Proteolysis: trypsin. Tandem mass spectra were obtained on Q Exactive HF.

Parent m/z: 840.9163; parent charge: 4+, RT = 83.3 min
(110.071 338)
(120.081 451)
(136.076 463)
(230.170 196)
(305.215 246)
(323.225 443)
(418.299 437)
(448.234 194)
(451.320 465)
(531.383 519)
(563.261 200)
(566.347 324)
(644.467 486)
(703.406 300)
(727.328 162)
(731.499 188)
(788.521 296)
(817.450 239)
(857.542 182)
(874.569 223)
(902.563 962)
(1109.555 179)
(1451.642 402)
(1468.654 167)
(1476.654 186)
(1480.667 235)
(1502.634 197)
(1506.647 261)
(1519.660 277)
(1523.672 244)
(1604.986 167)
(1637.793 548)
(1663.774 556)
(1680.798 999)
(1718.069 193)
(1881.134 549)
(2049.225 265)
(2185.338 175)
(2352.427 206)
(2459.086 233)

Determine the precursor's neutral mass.
3359.636 Da, obtained as 4 × (m/z − 1.00728).

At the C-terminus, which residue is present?
K, that is, lysine.

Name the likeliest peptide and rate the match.
(+304.21)-ILLSGNPPFYEEVEEDDYENHDK(+304.21), very high

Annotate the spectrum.
imm(H) 110.071, imm(F) 120.081, imm(Y) 136.076, intact tag 305.215, b1 418.299, y1 451.320, b2 531.383, y2 566.347, b3 644.467, y3 703.406, b4 731.499, b5 788.521, y4 817.450, a6 874.569, b6 902.563, y6 1109.555, y9 1468.654, y17 2459.086